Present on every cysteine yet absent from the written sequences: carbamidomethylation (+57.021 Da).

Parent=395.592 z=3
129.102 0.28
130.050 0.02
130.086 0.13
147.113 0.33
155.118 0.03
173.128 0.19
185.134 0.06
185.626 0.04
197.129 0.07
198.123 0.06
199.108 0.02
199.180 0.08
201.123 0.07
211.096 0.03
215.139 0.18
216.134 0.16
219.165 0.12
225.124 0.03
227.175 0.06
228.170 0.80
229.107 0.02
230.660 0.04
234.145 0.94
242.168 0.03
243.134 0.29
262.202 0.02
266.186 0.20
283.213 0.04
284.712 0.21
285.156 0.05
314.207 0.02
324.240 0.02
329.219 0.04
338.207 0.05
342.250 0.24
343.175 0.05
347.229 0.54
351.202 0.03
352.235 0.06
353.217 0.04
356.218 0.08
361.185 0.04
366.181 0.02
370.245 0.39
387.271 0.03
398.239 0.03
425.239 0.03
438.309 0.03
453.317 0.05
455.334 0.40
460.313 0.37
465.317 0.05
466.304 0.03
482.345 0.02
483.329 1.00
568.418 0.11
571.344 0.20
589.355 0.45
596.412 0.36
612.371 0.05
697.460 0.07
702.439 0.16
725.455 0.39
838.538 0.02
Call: IKQLQ[Deamidated]LLISK
Certainty: 0.75
Observed mass: 1183.754 Da
Peaks accounted for: 483.329 b4+ | 234.145 y2+ | 347.229 y3+ | 455.334 a4+ | 370.245 b3+ | 725.455 b6+ | 460.313 y4+ | 147.113 y1+ | 243.134 internal LQ[Deamidated] | 129.102 y1-H2O+ | 342.250 a3+ | 173.128 internal IS-CO | 215.139 internal LQ[Deamidated]-CO | 216.134 y2-H2O+ | 702.439 y6+ | 130.086 y1-NH3+ | 199.180 internal LL-CO | 356.218 internal LQ[Deamidated]L | 201.123 internal IS | 697.460 a6+ | 227.175 internal LL | 352.235 b3-H2O+ | 465.317 b4-H2O+ | 612.371 b5+ | 230.660 y4++ | 353.217 b3-NH3+ | 329.219 y3-H2O+ | 185.626 b3++ | 242.168 b4++ | 466.304 b4-NH3+ | 314.207 internal LIS | 838.538 b7+

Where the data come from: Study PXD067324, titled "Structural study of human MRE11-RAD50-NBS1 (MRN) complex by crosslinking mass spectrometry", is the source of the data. The analysed material came from Homo sapiens. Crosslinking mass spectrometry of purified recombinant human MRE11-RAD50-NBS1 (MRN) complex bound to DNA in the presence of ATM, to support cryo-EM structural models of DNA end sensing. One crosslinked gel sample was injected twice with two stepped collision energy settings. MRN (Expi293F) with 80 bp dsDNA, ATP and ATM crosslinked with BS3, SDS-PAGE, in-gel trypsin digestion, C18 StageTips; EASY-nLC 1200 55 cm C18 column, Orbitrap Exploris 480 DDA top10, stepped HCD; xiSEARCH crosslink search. Conditions of this sample: material: purified recombinant MRN complex with ATM and DNA; strain: Expi293F (expression host); treatment: BS3 crosslinking with 80 bp dsDNA, ATP and ATM; extract: in-gel trypsin digest. Proteolytic enzyme: trypsin. Data acquired on Orbitrap Exploris 480. The software merged each recognised isotope cluster into one peak at charge 1.